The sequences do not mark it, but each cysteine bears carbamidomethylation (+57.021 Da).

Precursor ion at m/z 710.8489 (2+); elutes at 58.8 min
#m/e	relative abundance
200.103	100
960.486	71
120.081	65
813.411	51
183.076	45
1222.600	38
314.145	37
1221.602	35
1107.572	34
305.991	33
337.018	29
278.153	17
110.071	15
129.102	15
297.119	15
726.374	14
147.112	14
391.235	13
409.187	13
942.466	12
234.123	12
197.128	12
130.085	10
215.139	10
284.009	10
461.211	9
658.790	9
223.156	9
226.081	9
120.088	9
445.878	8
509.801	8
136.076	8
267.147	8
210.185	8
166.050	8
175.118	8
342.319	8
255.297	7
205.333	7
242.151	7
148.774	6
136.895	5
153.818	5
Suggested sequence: AQNFFSSFTLMK
Confidence in the match: 99%
Modifications: none
Formula: C66H97N15O18S
Mass error: -1.7 ppm
Share of listed intensity explained: 73%
Cleavages seen: 8 of 11
Protein match: N-acetyl-D-glucosamine kinase (NAGK, Q9UJ70)
Taxon: Homo sapiens
Order taken from the database: A1-Q2, S7-T9
Marked peaks: y1 +K = 147.112; y2 +M = 278.153; y3 +L = 391.235; y6 +SFT = 726.374; y7 +S = 813.411; y8 +F = 960.486; y9 +F = 1107.572; y10 +N = 1221.602; b2 +AQ = 200.103; b3 +N = 314.145; b4 +F = 461.211; y1-H2O = 129.102; y1-NH3 = 130.085; y8-H2O = 942.466; b2-NH3 = 183.076; b3-NH3 = 297.119; internal TL-H2O = 197.128; internal TL = 215.139; internal NFF = 409.187; imm F = 120.081; y10 iso1 = 1222.600

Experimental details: The analysed material came from Homo sapiens. Precursors were fragmented using HCD.